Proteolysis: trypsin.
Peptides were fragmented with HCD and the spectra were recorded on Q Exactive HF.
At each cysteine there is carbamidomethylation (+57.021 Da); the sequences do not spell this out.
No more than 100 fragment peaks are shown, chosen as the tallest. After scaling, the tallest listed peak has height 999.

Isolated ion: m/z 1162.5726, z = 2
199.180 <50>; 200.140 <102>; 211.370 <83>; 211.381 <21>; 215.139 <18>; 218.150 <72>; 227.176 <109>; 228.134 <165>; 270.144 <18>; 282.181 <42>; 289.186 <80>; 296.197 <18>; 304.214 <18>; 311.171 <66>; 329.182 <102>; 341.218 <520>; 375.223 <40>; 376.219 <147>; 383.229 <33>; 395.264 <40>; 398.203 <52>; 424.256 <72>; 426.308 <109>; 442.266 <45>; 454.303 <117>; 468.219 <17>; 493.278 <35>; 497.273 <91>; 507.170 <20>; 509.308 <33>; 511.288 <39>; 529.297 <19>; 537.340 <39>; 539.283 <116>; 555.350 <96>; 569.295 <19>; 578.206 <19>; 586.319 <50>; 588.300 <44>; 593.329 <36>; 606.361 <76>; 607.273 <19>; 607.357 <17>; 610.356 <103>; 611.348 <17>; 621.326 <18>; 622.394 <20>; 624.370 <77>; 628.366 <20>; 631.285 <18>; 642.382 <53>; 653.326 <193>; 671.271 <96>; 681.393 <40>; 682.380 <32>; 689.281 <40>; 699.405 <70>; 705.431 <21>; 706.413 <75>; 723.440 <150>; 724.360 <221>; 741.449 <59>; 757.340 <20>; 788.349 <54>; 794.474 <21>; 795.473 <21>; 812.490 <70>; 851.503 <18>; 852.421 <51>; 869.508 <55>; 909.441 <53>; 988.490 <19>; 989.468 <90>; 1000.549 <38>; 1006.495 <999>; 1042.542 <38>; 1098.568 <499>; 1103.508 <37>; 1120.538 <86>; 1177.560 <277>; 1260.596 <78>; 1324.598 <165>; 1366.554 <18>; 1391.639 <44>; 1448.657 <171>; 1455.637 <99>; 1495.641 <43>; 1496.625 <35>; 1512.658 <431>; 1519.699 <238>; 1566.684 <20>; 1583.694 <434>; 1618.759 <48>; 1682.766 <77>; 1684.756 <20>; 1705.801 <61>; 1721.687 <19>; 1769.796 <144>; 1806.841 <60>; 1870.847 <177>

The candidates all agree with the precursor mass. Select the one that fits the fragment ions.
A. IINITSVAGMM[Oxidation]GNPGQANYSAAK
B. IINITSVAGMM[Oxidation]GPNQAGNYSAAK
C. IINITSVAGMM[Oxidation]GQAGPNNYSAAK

Result: A, IINITSVAGMM[Oxidation]GNPGQANYSAAK. Matched b and y ions stand at 27 for A, 24 for B and 23 for C.

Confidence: near certain
Labelled peaks:
218.150,y2+
289.186,y3+
376.219,y4+
539.283,y5+
653.326,y6+
724.360,y7+
852.421,y8+
909.441,y9+
1006.495,y10+
1120.538,y11+
1177.560,y12+
1324.598,y13+
1455.637,y14+
1512.658,y15+
1583.694,y16+
1682.766,y17+
1769.796,y18+
1870.847,y19+
227.176,b2+
341.218,b3+
454.303,b4+
555.350,b5+
642.382,b6+
741.449,b7+
812.490,b8+
869.508,b9+
1000.549,b10+
200.140,y2-H2O+
988.490,y10-H2O+
989.468,y10-NH3+
1103.508,y11-NH3+
1260.596,y13-CH4SO+
1391.639,y14-CH4SO+
1448.657,y15-CH4SO+
1495.641,y15-NH3+
1519.699,y16-CH4SO+
1618.759,y17-CH4SO+
1705.801,y18-CH4SO+
1806.841,y19-CH4SO+
537.340,b5-H2O+
624.370,b6-H2O+
723.440,b7-H2O+
794.474,b8-H2O+
851.503,b9-H2O+
199.180,a2+
426.308,a4+
215.139,IT internal
228.134,IN internal
311.171,NIT-H2O internal
329.182,NIT internal
442.266,INIT internal
468.219,PGQAN internal
631.285,PGQANY internal
795.473,b8-H2O+ isotope